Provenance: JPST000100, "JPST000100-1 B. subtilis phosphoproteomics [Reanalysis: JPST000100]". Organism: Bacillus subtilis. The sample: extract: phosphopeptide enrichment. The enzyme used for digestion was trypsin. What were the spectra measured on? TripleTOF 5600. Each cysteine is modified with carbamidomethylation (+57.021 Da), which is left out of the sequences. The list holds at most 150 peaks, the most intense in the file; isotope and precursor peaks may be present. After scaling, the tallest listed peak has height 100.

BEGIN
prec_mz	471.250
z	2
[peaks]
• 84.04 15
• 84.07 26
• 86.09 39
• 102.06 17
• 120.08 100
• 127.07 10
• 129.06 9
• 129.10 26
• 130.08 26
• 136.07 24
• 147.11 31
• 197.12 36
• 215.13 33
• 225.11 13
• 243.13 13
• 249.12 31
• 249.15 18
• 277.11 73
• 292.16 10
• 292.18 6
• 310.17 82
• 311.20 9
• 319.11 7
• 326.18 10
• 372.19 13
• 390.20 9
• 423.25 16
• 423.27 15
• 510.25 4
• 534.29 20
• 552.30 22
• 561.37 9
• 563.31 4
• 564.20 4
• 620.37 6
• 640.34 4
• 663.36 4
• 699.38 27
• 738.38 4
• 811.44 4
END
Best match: ELFELYK, 0.98
Mods: none
Theoretical neutral mass: 940.4906 Da
Share of listed intensity explained: 34%
Backbone bonds with an ion: 4 of 6
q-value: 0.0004
Protein match: Probable 6-phospho-beta-glucosidase (licH, P46320)
Position in protein: 290-296
Taxon: Bacillus subtilis
Measured neutral mass: 940.485 Da
Order taken from the database: E1-L2, Y6-K7
Interpreted peaks: 310.17 = y2, 86.09 = imm. L/I, 215.13 = a2, 699.38 = y5, 552.30 = y4, 534.29 = y4-H2O, 102.06 = a1, 423.25 = y3, 372.19 = b3-H2O, 390.20 = b3